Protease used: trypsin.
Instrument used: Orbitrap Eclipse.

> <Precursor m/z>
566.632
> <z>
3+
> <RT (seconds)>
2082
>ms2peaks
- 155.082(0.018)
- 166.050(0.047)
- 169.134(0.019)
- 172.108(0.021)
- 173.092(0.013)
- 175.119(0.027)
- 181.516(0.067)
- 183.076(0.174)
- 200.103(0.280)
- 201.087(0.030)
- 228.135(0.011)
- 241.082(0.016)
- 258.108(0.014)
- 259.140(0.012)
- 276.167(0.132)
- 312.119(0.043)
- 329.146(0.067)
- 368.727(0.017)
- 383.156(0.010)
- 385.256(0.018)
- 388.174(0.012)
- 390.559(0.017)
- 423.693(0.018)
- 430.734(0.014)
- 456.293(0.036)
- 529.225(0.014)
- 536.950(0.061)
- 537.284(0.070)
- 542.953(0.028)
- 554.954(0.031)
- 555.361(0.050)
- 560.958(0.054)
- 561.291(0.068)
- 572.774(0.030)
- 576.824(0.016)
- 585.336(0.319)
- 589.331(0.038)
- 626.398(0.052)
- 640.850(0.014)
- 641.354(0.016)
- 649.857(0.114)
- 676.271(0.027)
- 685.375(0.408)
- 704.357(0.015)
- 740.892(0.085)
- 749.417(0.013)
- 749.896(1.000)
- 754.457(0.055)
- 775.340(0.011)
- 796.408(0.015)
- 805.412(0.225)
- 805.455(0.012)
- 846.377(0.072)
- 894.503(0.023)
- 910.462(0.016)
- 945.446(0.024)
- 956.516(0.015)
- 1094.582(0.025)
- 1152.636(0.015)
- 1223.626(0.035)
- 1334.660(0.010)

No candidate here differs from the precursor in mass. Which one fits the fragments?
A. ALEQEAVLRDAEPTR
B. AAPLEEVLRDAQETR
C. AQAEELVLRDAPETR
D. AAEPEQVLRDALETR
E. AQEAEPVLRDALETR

E = AQEAEPVLRDALETR.

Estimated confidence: almost certain
Marked peaks: 172.108 -> a2, 173.092 -> internal EA-CO, 175.119 -> y1, 183.076 -> b2-NH3, 200.103 -> b2, 201.087 -> internal EA, 258.108 -> internal QE, 259.140 -> y2-NH3, 276.167 -> y2, 312.119 -> b3-NH3, 329.146 -> b3, 383.156 -> b4-NH3, 430.734 -> y7(2+), 529.225 -> b5, 542.953 -> y14(3+), 560.958 -> p-NH3(3+), 561.291 -> p-NH3(3+) M+1, 576.824 -> y10-NH3(2+), 585.336 -> y10(2+), 589.331 -> y5, 640.850 -> y11-H2O(2+), 641.354 -> y11-H2O(2+) M+1, 649.857 -> y11(2+), 685.375 -> y12(2+), 704.357 -> y6, 740.892 -> y13-H2O(2+), 749.896 -> y13(2+), 805.412 -> y14-NH3(2+), 956.516 -> y8-NH3, 1152.636 -> y10-NH3